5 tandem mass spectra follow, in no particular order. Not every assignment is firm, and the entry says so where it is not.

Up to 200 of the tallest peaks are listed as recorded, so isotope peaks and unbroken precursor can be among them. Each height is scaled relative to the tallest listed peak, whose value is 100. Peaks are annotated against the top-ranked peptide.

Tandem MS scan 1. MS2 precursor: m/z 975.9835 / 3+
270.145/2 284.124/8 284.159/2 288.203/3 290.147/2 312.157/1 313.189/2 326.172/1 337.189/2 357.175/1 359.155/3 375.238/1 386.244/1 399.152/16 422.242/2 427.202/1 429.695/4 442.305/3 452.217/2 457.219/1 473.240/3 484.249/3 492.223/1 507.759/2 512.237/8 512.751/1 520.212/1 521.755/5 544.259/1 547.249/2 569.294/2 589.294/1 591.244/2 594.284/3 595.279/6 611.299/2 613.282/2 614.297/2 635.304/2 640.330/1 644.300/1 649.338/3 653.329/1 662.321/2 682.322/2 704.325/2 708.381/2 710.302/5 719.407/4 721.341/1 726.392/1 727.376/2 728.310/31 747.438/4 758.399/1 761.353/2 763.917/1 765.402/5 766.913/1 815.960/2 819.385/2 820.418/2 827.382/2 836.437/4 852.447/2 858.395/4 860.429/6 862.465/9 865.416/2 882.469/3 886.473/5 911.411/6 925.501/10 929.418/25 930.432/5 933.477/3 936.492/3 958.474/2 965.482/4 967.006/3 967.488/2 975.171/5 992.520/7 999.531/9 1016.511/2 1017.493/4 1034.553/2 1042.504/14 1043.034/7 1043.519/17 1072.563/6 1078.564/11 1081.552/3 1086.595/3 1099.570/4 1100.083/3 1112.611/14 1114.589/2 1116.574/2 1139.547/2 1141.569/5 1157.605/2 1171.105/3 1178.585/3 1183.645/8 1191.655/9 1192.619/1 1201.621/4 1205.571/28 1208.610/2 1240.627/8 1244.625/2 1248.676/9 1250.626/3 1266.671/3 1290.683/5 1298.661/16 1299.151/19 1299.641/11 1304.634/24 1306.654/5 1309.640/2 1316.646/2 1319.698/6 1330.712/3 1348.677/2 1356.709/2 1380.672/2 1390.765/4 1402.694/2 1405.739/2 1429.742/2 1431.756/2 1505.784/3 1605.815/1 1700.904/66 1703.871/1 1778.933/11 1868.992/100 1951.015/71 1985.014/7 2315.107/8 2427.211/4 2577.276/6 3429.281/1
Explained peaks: none
Peptide: unidentified

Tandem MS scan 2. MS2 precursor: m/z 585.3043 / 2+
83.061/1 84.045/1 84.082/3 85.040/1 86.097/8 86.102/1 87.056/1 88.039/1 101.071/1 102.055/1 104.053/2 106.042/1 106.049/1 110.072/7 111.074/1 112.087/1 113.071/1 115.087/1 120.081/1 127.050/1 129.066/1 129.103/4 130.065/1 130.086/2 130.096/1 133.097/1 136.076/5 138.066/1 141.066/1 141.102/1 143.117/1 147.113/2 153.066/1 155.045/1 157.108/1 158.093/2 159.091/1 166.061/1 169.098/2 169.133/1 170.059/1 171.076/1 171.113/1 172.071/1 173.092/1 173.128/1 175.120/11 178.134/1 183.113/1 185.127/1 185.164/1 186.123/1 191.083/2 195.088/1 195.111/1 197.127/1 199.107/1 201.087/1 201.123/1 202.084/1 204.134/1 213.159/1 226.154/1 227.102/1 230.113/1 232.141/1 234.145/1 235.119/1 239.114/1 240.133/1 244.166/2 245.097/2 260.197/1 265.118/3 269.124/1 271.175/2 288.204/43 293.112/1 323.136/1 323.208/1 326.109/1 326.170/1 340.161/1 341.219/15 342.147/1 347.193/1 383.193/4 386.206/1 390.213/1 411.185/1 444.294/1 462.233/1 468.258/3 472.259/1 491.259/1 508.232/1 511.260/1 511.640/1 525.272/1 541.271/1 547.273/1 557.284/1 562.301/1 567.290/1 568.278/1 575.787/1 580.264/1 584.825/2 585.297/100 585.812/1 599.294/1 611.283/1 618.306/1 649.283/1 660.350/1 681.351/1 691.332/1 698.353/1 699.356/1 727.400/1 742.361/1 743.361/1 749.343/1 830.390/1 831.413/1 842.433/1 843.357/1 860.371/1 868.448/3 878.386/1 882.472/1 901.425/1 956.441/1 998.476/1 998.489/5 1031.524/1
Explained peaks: none
Peptide: unknown

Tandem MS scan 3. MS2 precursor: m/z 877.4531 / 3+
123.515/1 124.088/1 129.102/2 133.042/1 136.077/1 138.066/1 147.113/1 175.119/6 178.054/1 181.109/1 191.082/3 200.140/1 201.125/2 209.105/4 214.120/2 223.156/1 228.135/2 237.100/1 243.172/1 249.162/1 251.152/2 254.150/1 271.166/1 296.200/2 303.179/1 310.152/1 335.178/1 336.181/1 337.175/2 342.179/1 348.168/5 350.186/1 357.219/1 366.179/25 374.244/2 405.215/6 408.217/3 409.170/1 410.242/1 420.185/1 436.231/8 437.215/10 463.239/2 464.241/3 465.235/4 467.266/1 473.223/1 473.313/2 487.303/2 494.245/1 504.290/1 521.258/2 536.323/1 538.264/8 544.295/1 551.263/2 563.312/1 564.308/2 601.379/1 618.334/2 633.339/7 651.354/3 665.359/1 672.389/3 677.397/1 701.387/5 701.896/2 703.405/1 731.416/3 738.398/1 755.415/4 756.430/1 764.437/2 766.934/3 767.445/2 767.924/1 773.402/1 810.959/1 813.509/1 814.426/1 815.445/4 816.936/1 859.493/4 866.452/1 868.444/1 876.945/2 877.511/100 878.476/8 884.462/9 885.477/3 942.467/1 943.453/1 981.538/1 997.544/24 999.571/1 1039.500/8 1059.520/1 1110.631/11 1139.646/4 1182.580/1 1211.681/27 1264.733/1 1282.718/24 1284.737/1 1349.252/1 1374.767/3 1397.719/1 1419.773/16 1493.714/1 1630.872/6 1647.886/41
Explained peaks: none
Peptide: no peptide assigned

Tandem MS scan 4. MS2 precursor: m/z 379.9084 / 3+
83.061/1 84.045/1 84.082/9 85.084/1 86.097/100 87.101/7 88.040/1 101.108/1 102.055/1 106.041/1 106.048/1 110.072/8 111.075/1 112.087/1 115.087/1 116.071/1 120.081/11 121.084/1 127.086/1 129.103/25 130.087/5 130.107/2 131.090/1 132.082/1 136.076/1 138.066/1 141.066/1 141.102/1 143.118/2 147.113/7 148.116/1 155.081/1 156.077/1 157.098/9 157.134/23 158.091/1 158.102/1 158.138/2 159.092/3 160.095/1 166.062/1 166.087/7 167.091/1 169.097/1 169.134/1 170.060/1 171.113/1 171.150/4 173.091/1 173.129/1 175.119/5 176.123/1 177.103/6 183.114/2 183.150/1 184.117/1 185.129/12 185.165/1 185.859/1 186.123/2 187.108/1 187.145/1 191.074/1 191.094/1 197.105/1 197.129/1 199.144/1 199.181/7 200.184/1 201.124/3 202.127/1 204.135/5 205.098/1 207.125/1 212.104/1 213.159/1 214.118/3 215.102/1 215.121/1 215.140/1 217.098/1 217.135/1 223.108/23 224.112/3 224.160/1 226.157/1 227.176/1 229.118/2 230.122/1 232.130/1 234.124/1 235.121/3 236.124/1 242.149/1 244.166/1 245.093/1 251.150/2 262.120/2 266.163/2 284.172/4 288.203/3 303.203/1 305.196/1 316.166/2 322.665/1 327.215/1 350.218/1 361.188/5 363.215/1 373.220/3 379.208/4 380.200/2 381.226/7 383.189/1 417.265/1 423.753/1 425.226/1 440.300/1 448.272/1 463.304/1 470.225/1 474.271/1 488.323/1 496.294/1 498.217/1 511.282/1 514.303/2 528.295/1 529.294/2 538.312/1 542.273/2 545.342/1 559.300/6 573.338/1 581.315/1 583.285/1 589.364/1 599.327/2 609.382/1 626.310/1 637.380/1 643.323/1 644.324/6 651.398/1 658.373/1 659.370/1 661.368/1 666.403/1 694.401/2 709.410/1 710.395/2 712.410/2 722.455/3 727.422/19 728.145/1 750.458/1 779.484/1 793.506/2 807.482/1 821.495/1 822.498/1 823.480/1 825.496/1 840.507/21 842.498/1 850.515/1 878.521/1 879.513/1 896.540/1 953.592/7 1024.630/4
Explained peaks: 147.113 is y1 +K; 204.135 is y2 +G; 303.203 is y3 +V; 514.303 is y5 +PN; 727.422 is y7 +GR; 840.507 is y8 +I; 953.592 is y9 +L; 1024.630 is y10 +A; 185.129 is b2 +IA; 129.103 is y1-H2O; 130.087 is y1-NH3; 186.123 is y2-H2O; 187.108 is y2-NH3; 710.395 is y7-NH3; 823.480 is y8-NH3; 157.134 is a2; 143.118 is IG-CO internal; 157.098 is VG internal; 171.113 is IG internal; 199.181 is LI-CO internal; 212.104 is PN internal; 214.118 is NV internal; 227.176 is LI internal; 327.215 is IGR internal; 425.226 is GRPN internal; 440.300 is LIGR internal; 84.082 is imm(K-NH3); 86.097 is imm(L/I); 101.108 is imm(K); 112.087 is imm(R-NH3); 85.084 is imm(K-NH3) iso1; 87.101 is imm(L/I) iso1; 130.107 is y1-H2O iso1; 131.090 is y1-NH3 iso1; 148.116 is y1 iso1; 158.102 is VG internal iso1; 158.138 is a2 iso1; 200.184 is LI-CO internal iso1; 215.121 is NV internal iso1
Peptide: IALIGRPNVGK 0.99
Molecular formula: C51H92N16O13 | Backbone bonds with an ion: 8 of 10 | Residues the ladder does not order: G5-R6, P7-N8

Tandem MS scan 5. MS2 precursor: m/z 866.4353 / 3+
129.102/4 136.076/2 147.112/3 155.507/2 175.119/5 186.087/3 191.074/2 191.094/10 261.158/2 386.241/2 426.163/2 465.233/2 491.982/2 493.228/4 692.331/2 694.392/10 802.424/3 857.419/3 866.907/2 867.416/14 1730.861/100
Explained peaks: none
Peptide: no reliable match

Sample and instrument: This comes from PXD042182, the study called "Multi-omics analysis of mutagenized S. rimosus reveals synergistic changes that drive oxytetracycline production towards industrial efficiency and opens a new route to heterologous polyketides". The sample was prepared from Streptomyces rimosus subsp. rimosus. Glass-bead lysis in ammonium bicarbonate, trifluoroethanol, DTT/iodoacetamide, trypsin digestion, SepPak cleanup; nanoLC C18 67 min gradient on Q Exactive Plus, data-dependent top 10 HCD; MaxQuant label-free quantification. Peptides were generated by digestion with trypsin. Fragment m/z values are singly charged equivalents where a charge could be assigned, and as recorded otherwise.